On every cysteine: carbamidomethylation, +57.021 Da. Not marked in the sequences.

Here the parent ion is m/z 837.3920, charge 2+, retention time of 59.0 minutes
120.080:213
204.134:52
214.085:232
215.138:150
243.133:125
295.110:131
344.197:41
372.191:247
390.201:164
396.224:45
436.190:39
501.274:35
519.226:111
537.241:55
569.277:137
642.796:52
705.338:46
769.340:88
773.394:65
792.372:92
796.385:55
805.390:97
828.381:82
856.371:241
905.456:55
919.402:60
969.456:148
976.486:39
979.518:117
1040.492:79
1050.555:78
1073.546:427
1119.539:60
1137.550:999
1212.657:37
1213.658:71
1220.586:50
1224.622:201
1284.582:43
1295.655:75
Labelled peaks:
| m/z | ion |
|---|---|
| 204.134 | y2 +GK |
| 769.340 | y7 |
| 856.371 | y8 +S |
| 969.456 | y9 +L |
| 1040.492 | y10 +A |
| 1137.550 | y11 +P |
| 569.277 | y11++ |
| 1284.582 | y12 +M[Oxidation] |
| 642.796 | y12++ |
| 243.133 | b2 +EI |
| 390.201 | b3 +F |
| 537.241 | b4 +M[Oxidation] |
| 705.338 | b6 +PA |
| 905.456 | b8 +LS |
| 792.372 | y8-CH4SO |
| 1073.546 | y11-CH4SO |
| 1119.539 | y11-H2O |
| 1220.586 | y12-CH4SO |
| 372.191 | b3-H2O |
| 519.226 | b4-H2O |
| 215.138 | a2 |
| 805.390 | precursor-CH4SO++ |
| 828.381 | precursor-H2O++ |
| 295.110 | internal FM[Oxidation] |
| 120.080 | immonium F |
Assignment: EIFM[Oxidation]PALSSTM[Oxidation]TEGK [very high]
Modifications: oxidation on M4 and oxidation on M11
Formula: C71H116N16O26S2
Theoretical neutral mass: 1672.7688 Da
Mass error: +0.4 ppm
Bonds covered: 8 of 14

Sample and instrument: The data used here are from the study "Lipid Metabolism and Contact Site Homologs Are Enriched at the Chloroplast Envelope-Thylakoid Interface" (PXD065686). Species sampled: Lathyrus oleraceus. Sample details: material: chloroplast membrane fraction; extract: sucrose gradient membrane fraction, in-gel tryptic digest. Peptides were generated by digestion with trypsin. The experiment used Orbitrap Eclipse as its mass spectrometer.